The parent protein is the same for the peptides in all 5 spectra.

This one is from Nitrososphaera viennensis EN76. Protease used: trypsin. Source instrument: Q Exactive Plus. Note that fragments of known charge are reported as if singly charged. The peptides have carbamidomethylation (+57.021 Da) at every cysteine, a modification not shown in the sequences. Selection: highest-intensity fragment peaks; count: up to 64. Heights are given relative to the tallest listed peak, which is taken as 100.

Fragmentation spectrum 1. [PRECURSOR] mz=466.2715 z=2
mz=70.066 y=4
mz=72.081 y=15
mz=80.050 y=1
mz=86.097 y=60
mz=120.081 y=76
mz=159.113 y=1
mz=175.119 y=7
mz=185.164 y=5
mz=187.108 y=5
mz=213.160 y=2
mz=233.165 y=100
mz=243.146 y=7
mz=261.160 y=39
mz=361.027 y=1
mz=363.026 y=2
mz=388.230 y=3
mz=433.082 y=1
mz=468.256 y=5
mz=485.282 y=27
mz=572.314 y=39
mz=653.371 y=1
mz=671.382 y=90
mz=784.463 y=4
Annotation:
175.119,y_1
388.230,y_4
485.282,y_5
243.146,y_5^2
572.314,y_6
671.382,y_7
784.463,y_8
261.160,b_2
468.256,y_5-NH3
653.371,y_7-H2O
233.165,a_2
159.113,internal-VS-CO
185.164,internal-IV-CO
187.108,internal-VS
213.160,internal-IV
70.066,imm. P
72.081,imm. V
86.097,imm. L/I
120.081,imm. F
Best candidate: FIVSPGGVR (prob. 0.99)

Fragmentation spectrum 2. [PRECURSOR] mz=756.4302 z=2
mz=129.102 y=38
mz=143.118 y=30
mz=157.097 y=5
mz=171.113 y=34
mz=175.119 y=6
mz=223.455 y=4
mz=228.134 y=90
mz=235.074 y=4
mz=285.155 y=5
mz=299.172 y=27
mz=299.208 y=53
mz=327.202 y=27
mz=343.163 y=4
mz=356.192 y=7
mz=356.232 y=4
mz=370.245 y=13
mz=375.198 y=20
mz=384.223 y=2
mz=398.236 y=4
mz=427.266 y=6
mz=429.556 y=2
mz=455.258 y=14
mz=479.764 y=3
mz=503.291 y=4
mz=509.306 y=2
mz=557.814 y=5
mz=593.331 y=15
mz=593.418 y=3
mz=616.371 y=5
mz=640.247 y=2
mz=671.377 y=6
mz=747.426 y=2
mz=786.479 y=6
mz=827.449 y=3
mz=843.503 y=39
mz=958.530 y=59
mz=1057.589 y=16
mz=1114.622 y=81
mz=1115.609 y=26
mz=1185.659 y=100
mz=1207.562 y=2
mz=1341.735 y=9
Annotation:
175.119,y_1
375.198,y_3
503.291,y_4
616.371,y_5
786.479,y_7
843.503,y_8
958.530,y_9
479.764,y_9^2
1057.589,y_10
1114.622,y_11
557.814,y_11^2
1185.659,y_12
593.331,y_12^2
1341.735,y_14
671.377,y_14^2
171.113,b_2
228.134,b_3
327.202,b_4
398.236,b_5
455.258,b_6
143.118,a_2
299.208,a_4
370.245,a_5
427.266,a_6
747.426,precursor-H2O^2
129.102,internal-VG-CO
157.097,internal-VG
285.155,internal-GVAG
343.163,internal-AGVD
Best candidate: AVGVAGVDGGILKAER (prob. 0.99)

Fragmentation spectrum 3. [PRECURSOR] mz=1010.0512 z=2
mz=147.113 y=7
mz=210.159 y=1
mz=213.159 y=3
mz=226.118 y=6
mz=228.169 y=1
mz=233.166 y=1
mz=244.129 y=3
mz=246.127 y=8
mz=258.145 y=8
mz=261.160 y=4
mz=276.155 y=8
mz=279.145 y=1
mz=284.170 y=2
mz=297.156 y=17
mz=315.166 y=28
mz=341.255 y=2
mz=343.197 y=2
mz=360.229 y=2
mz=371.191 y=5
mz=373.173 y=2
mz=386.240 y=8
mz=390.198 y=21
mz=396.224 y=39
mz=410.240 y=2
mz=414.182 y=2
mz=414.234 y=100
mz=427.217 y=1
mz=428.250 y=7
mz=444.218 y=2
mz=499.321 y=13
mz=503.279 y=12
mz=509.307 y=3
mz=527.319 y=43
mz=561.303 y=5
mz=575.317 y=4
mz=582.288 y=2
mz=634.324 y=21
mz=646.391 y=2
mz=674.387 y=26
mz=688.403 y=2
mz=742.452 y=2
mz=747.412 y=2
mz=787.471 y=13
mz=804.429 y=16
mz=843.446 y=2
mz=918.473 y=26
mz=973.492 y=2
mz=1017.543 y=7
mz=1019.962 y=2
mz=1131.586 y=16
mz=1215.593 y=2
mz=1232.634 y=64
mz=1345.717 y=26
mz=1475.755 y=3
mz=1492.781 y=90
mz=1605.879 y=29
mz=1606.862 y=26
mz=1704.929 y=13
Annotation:
147.113,y_1
276.155,y_2
390.198,y_3
503.279,y_4
634.324,y_5
747.412,y_6
804.429,y_7
918.473,y_8
1017.543,y_9
1131.586,y_10
1232.634,y_11
1345.717,y_12
1492.781,y_13
1605.879,y_14
1704.929,y_15
315.166,b_3
414.234,b_4
527.319,b_5
674.387,b_6
787.471,b_7
258.145,y_2-H2O
373.173,y_3-NH3
1215.593,y_11-NH3
1475.755,y_13-NH3
297.156,b_3-H2O
396.224,b_4-H2O
509.307,b_5-H2O
386.240,a_4
499.321,a_5
646.391,a_6
213.159,internal-VI
228.169,internal-KV
233.166,internal-IF-CO
244.129,internal-DK
261.160,internal-IF
341.255,internal-KVI
343.197,internal-DKV
360.229,internal-VIF
428.250,internal-ITNV
Best candidate: ADKVIFITNVNGLMLNEK (prob. 0.99)

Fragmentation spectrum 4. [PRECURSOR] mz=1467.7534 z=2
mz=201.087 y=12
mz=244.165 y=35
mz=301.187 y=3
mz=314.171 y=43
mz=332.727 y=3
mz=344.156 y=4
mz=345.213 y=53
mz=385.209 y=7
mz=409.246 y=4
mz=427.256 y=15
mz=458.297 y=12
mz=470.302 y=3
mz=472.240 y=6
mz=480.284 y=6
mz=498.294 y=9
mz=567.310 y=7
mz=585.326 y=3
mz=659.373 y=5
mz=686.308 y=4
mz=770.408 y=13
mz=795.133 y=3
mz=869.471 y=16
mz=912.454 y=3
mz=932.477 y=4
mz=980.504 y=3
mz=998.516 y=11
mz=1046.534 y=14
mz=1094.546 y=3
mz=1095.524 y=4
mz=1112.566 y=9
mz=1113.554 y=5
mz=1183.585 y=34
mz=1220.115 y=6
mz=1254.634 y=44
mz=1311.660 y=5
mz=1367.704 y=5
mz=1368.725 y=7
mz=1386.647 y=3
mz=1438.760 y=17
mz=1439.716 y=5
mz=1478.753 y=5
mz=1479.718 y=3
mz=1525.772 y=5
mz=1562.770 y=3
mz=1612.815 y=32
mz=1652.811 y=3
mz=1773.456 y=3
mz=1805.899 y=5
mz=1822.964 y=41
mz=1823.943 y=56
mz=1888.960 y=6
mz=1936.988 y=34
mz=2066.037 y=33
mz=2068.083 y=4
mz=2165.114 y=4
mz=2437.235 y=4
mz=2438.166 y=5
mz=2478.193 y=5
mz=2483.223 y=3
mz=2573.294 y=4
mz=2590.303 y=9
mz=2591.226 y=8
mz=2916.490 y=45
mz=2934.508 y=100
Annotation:
244.165,y_2
345.213,y_3
458.297,y_4
932.477,y_8
1046.534,y_9
1183.585,y_10
1254.634,y_11
1367.704,y_12
1438.760,y_13
1525.772,y_14
1612.815,y_15
1822.964,y_17
1936.988,y_18
2066.037,y_19
2165.114,y_20
2437.235,y_23
201.087,b_2
314.171,b_3
427.256,b_4
498.294,b_5
585.326,b_6
770.408,b_8
869.471,b_9
998.516,b_10
1112.566,b_11
1888.960,b_19
2590.303,b_25
1805.899,y_17-NH3
409.246,b_4-H2O
480.284,b_5-H2O
567.310,b_6-H2O
980.504,b_10-H2O
1094.546,b_11-H2O
1095.524,b_11-NH3
1478.753,b_15-H2O
1479.718,b_15-NH3
2573.294,b_25-NH3
470.302,a_5
2934.508,precursor
344.156,internal-ASGQ
385.209,internal-PISS
Best candidate: EAIIASGQVENPISSAIAHNNCTVITPK (prob. 0.99)

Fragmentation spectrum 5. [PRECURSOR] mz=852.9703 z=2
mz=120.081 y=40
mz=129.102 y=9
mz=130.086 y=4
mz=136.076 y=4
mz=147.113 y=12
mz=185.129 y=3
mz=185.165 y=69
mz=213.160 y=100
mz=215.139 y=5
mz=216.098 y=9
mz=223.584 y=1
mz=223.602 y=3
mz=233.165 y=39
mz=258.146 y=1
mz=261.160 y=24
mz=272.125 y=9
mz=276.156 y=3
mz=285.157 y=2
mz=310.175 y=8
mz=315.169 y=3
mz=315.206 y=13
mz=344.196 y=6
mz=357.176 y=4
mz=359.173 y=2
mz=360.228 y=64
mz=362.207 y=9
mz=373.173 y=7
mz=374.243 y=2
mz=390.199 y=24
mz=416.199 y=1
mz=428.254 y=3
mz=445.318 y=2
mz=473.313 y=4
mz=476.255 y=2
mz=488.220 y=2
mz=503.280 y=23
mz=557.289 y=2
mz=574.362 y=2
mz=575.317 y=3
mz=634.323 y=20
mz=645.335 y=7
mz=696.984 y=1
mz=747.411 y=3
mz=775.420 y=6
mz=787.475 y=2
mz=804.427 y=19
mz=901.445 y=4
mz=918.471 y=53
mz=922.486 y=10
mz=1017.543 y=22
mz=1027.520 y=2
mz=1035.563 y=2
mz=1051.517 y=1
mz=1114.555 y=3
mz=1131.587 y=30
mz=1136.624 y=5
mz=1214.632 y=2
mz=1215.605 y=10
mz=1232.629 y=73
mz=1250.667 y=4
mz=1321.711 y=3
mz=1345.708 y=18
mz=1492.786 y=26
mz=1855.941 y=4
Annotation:
147.113,y_1
276.156,y_2
390.199,y_3
503.280,y_4
634.323,y_5
747.411,y_6
804.427,y_7
918.471,y_8
1017.543,y_9
1131.587,y_10
1232.629,y_11
1345.708,y_12
1492.786,y_13
213.160,b_2
360.228,b_3
473.313,b_4
574.362,b_5
787.475,b_7
129.102,y_1-H2O
130.086,y_1-NH3
258.146,y_2-H2O
373.173,y_3-NH3
901.445,y_8-NH3
1114.555,y_10-NH3
557.289,y_10-H2O^2
1214.632,y_11-H2O
1215.605,y_11-NH3
185.165,a_2
445.318,a_4
215.139,internal-IT
216.098,internal-TN
233.165,internal-IF-CO
261.160,internal-IF
285.157,internal-NGL
315.169,internal-TNV
344.196,internal-FIT-H2O
357.176,internal-LNE
359.173,internal-MLN
362.207,internal-FIT
374.243,internal-IFI
416.199,internal-NGLM
428.254,internal-ITNV
476.255,internal-FITN
488.220,internal-MLNE
120.081,imm. F
Best candidate: VIFITNVNGLMLNEK (prob. 0.99)

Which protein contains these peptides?
Putative [LysW]-aminoadipate/[LysW]-glutamate kinase (argB, A0A060HQX8).

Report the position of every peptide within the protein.
FIVSPGGVR (54-62), AVGVAGVDGGILKAER (97-112), ADKVIFITNVNGLMLNEK (185-202), VIFITNVNGLMLNEK (188-202), EAIIASGQVENPISSAIAHNNCTVITPK (240-267).

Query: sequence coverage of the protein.
Sequence coverage: 71/267 residues, 27%.